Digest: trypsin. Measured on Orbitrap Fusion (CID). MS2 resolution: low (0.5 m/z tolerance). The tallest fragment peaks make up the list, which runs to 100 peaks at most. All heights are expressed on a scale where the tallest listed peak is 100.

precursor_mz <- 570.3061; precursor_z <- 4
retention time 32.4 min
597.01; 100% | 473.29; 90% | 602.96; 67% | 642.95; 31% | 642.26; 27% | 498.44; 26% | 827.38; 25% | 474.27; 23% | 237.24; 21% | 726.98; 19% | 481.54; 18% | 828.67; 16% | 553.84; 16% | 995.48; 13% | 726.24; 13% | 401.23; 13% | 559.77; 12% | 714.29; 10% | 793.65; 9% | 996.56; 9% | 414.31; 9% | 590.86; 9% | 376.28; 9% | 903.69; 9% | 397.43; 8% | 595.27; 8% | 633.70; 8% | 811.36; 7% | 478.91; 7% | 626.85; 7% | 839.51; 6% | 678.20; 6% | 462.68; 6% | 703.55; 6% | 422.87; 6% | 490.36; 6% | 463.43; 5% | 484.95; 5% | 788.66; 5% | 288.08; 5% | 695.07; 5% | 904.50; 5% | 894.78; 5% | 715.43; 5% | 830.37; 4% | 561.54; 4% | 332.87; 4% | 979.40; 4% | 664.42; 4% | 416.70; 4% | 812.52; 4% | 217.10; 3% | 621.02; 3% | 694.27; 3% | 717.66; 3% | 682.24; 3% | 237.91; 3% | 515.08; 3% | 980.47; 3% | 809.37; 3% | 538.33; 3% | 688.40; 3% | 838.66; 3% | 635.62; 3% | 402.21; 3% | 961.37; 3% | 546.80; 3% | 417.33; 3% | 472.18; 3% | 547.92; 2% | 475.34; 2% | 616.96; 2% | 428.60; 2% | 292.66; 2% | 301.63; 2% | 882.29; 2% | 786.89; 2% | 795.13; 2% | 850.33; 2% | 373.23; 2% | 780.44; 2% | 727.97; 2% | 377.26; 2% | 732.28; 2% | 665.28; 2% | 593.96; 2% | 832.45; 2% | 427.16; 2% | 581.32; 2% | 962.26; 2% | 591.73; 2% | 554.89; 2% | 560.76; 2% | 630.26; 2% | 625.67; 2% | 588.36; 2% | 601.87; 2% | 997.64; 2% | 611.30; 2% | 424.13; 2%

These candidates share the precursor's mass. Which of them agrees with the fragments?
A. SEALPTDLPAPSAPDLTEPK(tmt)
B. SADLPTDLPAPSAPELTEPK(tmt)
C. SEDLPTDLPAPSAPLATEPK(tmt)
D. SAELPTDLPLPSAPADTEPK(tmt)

Answer: A

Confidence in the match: confident, 99%
Interpreted peaks: 217.10 [b2], 237.24 [y2²⁺], 288.08 [b3], 376.28 [y1], 377.26 [y1 iso1], 401.23 [b4], 402.21 [b4 iso1], 414.31 [b8²⁺], 473.29 [y2], 474.27 [y2 iso1], 498.44 [b10²⁺], 546.80 [b11²⁺], 642.26 [y10²⁺], 714.29 [b7], 715.43 [b7 iso1], 726.24 [y12²⁺], 809.37 [b8-H2O], 827.38 [b8], 903.69 [b18²⁺], 995.48 [b10], 996.56 [b10 iso1]